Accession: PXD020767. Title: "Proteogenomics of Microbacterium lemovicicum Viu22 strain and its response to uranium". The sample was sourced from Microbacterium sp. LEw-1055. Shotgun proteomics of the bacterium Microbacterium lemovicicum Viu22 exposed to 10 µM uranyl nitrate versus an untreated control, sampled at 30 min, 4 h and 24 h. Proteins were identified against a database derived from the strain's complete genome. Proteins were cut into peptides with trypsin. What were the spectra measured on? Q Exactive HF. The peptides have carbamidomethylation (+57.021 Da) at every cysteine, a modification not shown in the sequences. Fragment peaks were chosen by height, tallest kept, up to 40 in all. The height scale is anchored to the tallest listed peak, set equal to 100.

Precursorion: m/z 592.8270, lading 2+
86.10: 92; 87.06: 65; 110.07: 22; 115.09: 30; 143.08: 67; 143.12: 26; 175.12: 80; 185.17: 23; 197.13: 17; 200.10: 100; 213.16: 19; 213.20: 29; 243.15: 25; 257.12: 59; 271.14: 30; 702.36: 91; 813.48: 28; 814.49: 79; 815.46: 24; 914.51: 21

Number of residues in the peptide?
12 amino acid residues.

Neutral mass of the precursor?
(m/z − 1.00728) × 2 = 1183.639 Da.

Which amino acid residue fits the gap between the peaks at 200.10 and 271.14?
A gap of 71.04 fits alanine (A), residue mass 71.04.

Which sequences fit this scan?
{"AAGAVLPDMIAR": 0.99}

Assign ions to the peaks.
m/z 86.10: L/I immonium
m/z 115.09: a2
m/z 143.08: b2
m/z 175.12: y1
m/z 185.17: internal VL-CO
m/z 200.10: b3
m/z 213.16: internal VL
m/z 243.15: a4
m/z 271.14: b4
m/z 702.36: y6
m/z 914.51: y8

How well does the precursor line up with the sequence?
m/z (calc) = 592.8264; error = +0.9 ppm.